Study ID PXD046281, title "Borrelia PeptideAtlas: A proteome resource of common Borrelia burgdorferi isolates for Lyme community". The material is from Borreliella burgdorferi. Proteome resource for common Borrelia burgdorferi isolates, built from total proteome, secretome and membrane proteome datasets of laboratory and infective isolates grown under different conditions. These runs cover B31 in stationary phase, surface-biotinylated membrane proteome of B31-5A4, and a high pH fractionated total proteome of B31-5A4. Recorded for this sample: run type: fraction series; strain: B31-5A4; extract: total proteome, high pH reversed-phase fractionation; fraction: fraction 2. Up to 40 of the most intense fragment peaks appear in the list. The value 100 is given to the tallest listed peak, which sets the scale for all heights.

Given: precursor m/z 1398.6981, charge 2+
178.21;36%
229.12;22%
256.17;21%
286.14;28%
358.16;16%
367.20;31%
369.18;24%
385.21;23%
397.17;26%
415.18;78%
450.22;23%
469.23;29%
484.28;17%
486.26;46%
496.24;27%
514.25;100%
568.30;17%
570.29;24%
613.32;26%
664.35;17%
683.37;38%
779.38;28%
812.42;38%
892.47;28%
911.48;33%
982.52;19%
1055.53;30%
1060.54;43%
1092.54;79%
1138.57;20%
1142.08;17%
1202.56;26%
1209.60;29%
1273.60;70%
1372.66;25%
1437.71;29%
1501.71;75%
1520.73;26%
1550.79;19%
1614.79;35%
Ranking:
1) VEEGVVPGGGSTLIEVAM(ox)YLDTIDTSK (0.99)
Elemental formula: C121H198N28O45S
Intensity explained: 75%
Observed mass: 2795.382 Da
Stretches of unproven order: V1-E2, P7-L13, T22-I23, D24-K27
Ions assigned: y4 (450.22) | y6 (664.35) | y7 (779.38) | y8 (892.47) | y9 (1055.53) | y10 (1202.56) | y11 (1273.60) | y12 (1372.66) | y13 (1501.71) | y14 (1614.79) | y21^2 (1092.54) | y22^2 (1142.08) | b2 (229.12) | b3 (358.16) | b4 (415.18) | b5 (514.25) | b6 (613.32) | y10-64 (1138.57) | y11-64 (1209.60) | y13-64 (1437.71) | y14-64 (1550.79) | y21-64^2 (1060.54) | b4-18 (397.17) | b5-18 (496.24) | a5 (486.26) | internal-GVV (256.17) | internal-EGV (286.14) | internal-EGVV (385.21)